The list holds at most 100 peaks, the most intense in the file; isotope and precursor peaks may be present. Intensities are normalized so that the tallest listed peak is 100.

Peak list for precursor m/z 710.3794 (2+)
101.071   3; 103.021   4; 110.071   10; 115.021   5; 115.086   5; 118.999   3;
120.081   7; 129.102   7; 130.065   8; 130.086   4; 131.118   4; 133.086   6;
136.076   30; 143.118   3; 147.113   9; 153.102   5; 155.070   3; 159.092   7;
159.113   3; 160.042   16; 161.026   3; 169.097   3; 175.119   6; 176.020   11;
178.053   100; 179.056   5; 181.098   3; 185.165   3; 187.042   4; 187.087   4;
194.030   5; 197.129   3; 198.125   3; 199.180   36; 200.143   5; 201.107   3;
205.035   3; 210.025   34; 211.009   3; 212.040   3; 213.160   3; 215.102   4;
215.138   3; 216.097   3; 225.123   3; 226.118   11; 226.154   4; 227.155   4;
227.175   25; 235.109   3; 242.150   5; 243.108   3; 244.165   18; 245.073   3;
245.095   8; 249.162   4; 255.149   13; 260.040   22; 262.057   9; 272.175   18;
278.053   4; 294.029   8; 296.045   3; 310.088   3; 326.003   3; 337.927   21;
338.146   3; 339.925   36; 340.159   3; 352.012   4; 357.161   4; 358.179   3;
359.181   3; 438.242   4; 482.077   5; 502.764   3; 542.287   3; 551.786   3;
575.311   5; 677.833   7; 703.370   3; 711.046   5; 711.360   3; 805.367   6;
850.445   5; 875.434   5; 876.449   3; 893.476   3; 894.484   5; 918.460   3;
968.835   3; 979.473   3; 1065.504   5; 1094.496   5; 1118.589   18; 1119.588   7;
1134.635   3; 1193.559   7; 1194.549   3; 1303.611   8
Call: ILVDEFQNTNVK
How sure: 0.85
Alternatives: something unlisted 0.15
Modified residues: none
Molecular formula: C63H102N16O21
Monoisotopic mass: 1418.7405 Da
Bond coverage: 7 of 11
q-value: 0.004
Protein's organism: Mus musculus
Precursor neutral mass: 1418.744 Da
Peptide ends: one end was not made by the enzyme
Stretches of unproven order: N8-V11
Peak annotations:
- Imm-Q, 101.071
- Imm-F, 120.081
- y1-H2O, 129.102
- y1-NH3, 130.086
- y1, 147.113
- a2, 199.180
- b2, 227.175
- y5, 575.311
- y6, 703.370
- y7, 850.445
- y8, 979.473
- y9, 1094.496
- y10, 1193.559

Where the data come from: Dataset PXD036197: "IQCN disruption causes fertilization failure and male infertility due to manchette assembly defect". Species sampled: Mus musculus. Conditions of this sample: strain: C57BL/6J; material: testis; time: 8 weeks of age; extract: calmodulin immunoprecipitation eluate. Digestion of the proteins employed trypsin. Note that the instrument was Q Exactive HF. Note that fragments of known charge are reported as if singly charged.